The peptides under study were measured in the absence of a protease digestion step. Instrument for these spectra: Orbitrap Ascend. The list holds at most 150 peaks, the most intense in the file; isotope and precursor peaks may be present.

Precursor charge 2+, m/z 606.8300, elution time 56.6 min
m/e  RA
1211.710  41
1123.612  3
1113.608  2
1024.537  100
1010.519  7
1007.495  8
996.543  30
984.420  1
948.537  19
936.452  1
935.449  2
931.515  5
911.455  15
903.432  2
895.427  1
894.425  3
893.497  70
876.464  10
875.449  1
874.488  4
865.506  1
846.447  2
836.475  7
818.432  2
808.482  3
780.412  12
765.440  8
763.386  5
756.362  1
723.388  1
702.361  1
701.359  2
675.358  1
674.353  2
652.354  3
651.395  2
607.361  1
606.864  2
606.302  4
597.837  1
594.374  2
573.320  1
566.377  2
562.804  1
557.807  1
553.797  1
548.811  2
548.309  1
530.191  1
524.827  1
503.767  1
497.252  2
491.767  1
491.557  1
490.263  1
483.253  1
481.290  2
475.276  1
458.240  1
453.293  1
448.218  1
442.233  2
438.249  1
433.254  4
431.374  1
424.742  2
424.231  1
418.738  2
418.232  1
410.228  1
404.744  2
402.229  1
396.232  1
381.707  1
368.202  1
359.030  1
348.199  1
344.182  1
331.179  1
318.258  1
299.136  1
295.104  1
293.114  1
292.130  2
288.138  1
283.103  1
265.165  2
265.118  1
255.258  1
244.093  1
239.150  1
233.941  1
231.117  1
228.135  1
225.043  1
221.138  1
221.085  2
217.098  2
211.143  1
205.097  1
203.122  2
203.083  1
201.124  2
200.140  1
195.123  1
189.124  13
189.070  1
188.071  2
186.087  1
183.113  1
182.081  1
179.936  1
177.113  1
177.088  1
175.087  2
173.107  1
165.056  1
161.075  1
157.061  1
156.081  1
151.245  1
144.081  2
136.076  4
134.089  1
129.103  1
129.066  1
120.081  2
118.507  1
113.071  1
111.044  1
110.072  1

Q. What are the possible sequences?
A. LPRNIGNAGMVA
Est. probability: 99%
Other possibilities: nothing close

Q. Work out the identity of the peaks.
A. 129.066 -> int AG | 161.075 -> int GM-28 | 186.087 -> int NA | 189.070 -> int GM | 189.124 -> y2 | 200.140 -> int NI-28 | 203.122 -> int MV-28 | 211.143 -> b2 | 228.135 -> int NI | 231.117 -> int MV | 288.138 -> int GMV | 368.202 -> int PRN | 410.228 -> b8-17^2+ | 418.738 -> b8^2+ | 438.249 -> b9-18^2+ | 448.218 -> y5 | 453.293 -> a4 | 481.290 -> b4 | 503.767 -> b10-18^2+ | 553.797 -> b11-17^2+ | 566.377 -> a5 | 594.374 -> b5 | 651.395 -> b6 | 652.354 -> int PRNIGN | 765.440 -> b7 | 808.482 -> a8 | 836.475 -> b8 | 865.506 -> a9 | 876.464 -> b9-17 | 893.497 -> b9 | 996.543 -> a10 | 1024.537 -> b10 | 1123.612 -> b11

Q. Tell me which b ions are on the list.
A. b2, b4, b5, b6, b7, b8, b9, b10 and b11.

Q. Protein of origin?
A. Inositol 1,4,5-triphosphate receptor associated 2 (IRAG2, Q12912), residues 379 to 390.

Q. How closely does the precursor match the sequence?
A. Using the theoretical m/z of 606.8295, one obtains an error of +0.8 ppm.